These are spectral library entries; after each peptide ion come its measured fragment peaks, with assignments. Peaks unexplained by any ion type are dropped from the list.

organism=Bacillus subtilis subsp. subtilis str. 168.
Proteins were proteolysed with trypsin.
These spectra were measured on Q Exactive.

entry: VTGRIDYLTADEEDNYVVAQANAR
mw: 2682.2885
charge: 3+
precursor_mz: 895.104
data:
- [136.076, 23, "Imm-Y"]
- [175.119, 11, "y1"]
- [201.124, 4, "b2"]
- [245.076, 9, "DE internal"]
- [246.157, 3, "y2"]
- [360.199, 5, "y3"]
- [393.140, 3, "DNY internal"]
- [431.238, 17, "y4"]
- [559.296, 23, "y5"]
- [630.332, 72, "y6"]
- [642.357, 12, "b6"]
- [729.403, 100, "y7"]
- [805.419, 8, "b7"]
- [828.469, 58, "y8"]
- [918.499, 23, "b8"]
- [991.528, 11, "y9"]
- [1001.533, 4, "b9-H2O"]
- [1019.557, 13, "b9"]
- [1090.588, 9, "b10"]
- [1105.561, 9, "y10"]
- [1205.625, 7, "b11"]
- [1220.599, 6, "y11"]
- [1349.634, 3, "y12"]
How sure: 0.99

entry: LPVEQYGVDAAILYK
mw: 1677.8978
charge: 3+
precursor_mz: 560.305
data:
- [129.102, 31, "y1-H2O"]
- [130.087, 7, "y1-NH3"]
- [136.076, 100, "Imm-Y"]
- [147.113, 14, "y1"]
- [157.097, 9, "GV internal"]
- [159.077, 14, "DA-CO internal"]
- [187.072, 12, "DA internal"]
- [258.109, 22, "EQ internal"]
- [298.212, 6, "AIL internal"]
- [310.176, 42, "y2"]
- [326.171, 13, "PVE internal"]
- [371.192, 25, "DAAI internal"]
- [423.259, 24, "y3"]
- [439.255, 10, "b4"]
- [454.232, 14, "PVEQ internal"]
- [536.345, 15, "y4"]
- [567.311, 47, "b5"]
- [607.384, 28, "y5"]
- [678.425, 12, "y6"]
- [787.396, 20, "b7"]
- [793.446, 38, "y7"]
How sure: 0.99